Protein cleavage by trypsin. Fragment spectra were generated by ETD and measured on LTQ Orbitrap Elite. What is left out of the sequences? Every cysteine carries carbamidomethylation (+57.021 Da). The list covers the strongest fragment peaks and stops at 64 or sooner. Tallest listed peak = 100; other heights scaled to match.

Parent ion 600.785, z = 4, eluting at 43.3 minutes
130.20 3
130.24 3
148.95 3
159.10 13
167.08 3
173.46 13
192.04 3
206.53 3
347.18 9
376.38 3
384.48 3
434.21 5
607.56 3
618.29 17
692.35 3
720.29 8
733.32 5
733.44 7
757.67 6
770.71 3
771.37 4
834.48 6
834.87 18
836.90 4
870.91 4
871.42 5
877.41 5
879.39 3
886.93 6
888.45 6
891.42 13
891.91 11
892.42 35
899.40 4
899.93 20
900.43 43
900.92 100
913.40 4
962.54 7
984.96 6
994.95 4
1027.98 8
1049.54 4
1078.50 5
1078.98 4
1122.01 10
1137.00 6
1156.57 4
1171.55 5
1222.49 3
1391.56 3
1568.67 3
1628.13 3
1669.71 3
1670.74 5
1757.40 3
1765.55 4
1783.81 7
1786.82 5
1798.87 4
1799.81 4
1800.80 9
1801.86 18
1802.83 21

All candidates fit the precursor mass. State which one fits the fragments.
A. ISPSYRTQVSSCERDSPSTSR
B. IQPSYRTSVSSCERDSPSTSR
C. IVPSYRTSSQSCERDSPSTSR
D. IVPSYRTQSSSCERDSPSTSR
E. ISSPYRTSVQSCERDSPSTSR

D, peptide IVPSYRTQSSSCERDSPSTSR. Ion matches (c and z): 12 for A, 12 for B, 14 for C, 16 for D and 12 for E.

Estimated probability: 99%
Peak labels: 159.10 z1, 347.18 z3, 434.21 z4, 618.29 z6, 733.32 z7, 720.29 z13^2, 757.67 z20^3, 733.44 c6, 834.48 c7, 962.54 c8, 692.35 c12^2, 1783.81 c15, 892.42 c15^2, 1027.98 c18^2, 1078.50 c19^2, 1122.01 c20^2, 1669.71 z15+1